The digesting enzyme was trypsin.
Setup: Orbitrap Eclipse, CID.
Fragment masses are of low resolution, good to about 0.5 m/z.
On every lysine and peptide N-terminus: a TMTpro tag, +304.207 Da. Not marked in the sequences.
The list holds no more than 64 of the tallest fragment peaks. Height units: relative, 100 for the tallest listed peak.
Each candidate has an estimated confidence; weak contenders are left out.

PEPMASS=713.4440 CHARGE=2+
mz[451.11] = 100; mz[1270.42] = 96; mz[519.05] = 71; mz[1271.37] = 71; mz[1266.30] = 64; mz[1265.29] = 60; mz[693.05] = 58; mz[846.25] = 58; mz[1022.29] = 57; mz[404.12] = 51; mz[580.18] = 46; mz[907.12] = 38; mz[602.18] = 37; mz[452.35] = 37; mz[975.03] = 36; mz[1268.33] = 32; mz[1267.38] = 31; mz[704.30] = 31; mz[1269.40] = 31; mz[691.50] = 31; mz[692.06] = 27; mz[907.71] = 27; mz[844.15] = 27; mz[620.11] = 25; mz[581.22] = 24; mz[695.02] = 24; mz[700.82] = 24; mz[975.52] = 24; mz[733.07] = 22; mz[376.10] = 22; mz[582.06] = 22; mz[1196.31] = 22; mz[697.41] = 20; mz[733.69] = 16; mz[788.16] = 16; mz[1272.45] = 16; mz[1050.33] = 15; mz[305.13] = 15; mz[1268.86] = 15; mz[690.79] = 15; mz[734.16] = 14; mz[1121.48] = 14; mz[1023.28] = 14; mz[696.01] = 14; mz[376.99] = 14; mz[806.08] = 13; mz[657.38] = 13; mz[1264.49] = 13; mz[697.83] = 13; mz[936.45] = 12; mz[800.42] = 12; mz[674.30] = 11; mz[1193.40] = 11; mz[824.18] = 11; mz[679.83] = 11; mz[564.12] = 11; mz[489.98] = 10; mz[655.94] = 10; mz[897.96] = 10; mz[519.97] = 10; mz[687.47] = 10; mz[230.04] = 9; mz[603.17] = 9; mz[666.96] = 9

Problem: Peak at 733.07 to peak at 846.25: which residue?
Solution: A gap of 113.18 fits leucine or isoleucine (L/I), residue mass 113.08.

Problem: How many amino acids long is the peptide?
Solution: 7 residues.

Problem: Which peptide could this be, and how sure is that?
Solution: VDTILEK (confidence 99%)

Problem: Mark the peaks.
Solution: 451.11 y1, 519.05 b2, 693.05 y3, 846.25 b5, 1022.29 y6, 404.12 b1, 580.18 y2, 907.12 y5, 602.18 b3-18, 704.30 precursor-18(2+), 620.11 b3, 975.52 b6, 733.07 b4, 376.10 a1, 1023.28 y6+i, 806.08 y4, 519.97 b2+i, 603.17 b3-18+i